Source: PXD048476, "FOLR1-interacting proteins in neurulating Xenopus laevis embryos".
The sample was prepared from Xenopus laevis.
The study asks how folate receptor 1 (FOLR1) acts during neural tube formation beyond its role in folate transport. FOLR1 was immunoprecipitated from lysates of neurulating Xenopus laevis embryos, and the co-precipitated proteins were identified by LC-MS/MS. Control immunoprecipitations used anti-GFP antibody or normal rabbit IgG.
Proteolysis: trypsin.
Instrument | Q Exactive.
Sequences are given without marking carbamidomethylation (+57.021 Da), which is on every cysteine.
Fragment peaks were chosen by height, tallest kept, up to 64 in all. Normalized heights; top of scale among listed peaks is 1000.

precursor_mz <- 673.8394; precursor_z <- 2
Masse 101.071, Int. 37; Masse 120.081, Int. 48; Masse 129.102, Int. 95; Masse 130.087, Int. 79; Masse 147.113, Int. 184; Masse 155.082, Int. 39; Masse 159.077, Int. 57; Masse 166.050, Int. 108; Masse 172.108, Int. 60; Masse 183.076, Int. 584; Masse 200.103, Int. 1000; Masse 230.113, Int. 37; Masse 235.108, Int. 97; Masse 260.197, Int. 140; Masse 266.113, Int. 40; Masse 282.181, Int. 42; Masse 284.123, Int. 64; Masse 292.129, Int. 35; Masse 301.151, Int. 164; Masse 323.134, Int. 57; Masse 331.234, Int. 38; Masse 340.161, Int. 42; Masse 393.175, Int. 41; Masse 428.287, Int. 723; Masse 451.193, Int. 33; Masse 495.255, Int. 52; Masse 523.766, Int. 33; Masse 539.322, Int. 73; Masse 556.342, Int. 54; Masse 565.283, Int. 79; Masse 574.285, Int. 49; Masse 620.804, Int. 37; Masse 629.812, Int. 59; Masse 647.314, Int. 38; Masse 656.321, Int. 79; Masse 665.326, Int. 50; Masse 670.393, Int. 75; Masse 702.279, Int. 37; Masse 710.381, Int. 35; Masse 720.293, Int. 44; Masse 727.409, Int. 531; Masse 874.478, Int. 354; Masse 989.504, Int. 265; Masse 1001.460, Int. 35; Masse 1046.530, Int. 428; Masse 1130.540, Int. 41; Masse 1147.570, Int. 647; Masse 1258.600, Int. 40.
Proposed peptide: AQTGN(deam)FGNQPALK
Assignment confidence: 99%
Could also be: n/a
Mods: deamidation on N5 | Molecular formula: C58H91N17O20 | Calculated monoisotopic mass: 1345.6626 Da | Bonds covered: 11 of 12 | Taxon: Xenopus laevis
Fragment annotation:
200.103 → b2
428.287 → y4
1147.570 → y11
183.076 → b2-NH3
727.409 → y7
1046.530 → y10
874.478 → y8
989.504 → y9
147.113 → y1
301.151 → b3
260.197 → y2
129.102 → y1-H2O
130.087 → y1-NH3
565.283 → y11-H2O(2+)
670.393 → y6
539.322 → y5-NH3
284.123 → b3-NH3
172.108 → a2
629.812 → y12-NH3(2+)
159.077 → internal TG
556.342 → y5
495.255 → y9(2+)
665.326 → precursor-NH3(2+)
574.285 → y11(2+)
120.081 → imm(F)
282.181 → internal PAL
340.161 → b4-H2O
1130.540 → y11-NH3
1258.600 → y12-NH3
331.234 → y3
101.071 → imm(Q)
230.113 → internal QT
710.381 → y7-NH3
523.766 → y10(2+)